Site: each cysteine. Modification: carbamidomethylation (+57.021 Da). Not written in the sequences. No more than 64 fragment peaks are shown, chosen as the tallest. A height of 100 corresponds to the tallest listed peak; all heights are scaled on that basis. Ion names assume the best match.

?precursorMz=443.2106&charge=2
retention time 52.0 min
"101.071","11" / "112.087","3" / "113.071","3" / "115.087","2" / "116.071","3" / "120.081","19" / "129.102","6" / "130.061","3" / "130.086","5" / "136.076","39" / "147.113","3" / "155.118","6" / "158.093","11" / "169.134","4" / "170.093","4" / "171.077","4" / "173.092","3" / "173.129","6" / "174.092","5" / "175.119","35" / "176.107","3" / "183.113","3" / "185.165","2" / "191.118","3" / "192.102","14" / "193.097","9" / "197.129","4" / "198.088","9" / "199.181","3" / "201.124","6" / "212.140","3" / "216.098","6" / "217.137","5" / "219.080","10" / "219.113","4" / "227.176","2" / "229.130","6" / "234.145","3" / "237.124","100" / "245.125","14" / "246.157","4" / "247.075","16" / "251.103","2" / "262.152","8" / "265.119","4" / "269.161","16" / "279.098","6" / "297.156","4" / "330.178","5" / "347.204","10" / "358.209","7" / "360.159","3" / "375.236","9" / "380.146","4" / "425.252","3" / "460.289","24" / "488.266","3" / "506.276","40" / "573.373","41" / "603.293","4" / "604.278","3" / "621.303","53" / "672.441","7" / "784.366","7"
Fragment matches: 112.09 [immonium R-NH3] | 136.08 [immonium Y] | 158.09 [y1-NH3+] | 173.13 [internal LS-CO] | 175.12 [y1+] | 183.11 [internal LS-H2O] | 201.12 [internal LS] | 219.08 [internal DM-CO] | 237.12 [a2+] | 245.13 [y2-NH3+] | 247.08 [internal DM] | 251.10 [internal YD-CO] | 262.15 [y2+] | 265.12 [b2+] | 279.10 [internal YD] | 358.21 [y3-NH3+] | 360.16 [internal DML] | 375.24 [y3+] | 380.15 [b3+] | 488.27 [y4-H2O+] | 506.28 [y4+] | 603.29 [y5-H2O+] | 604.28 [y5-NH3+] | 621.30 [y5+] | 784.37 [y6+]
Match: TYDMLSR, 0.99
Mods: none
Formula: C37H60N10O13S
Calculated monoisotopic mass: 884.4062 Da
Precursor error: +0.5 ppm
Intensity explained: 60%
Bond coverage: 6 of 6
Source protein: GTPase Obg (obg, Q8RHS8)
Location: 325-331

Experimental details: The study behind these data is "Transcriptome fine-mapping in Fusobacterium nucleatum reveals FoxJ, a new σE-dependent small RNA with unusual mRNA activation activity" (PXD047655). The sample derives from Fusobacterium nucleatum subsp. nucleatum ATCC 23726. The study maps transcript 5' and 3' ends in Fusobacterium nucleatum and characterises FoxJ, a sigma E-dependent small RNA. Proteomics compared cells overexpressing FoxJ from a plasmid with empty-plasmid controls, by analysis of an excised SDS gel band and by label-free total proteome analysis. Gel band excision with in-gel trypsin digestion, or reduction/alkylation, acetone precipitation, Lys-C/trypsin digestion of total protein; nanoLC-MS/MS on Orbitrap Fusion ETD with EASY-nLC 1000; MaxQuant label-free quantification. Recorded for this sample: strain: ATCC 23726; material: cells; genome: NZ_CP028109.1. Proteins were subjected to digestion with trypsin. These are HCD spectra acquired on Orbitrap Fusion.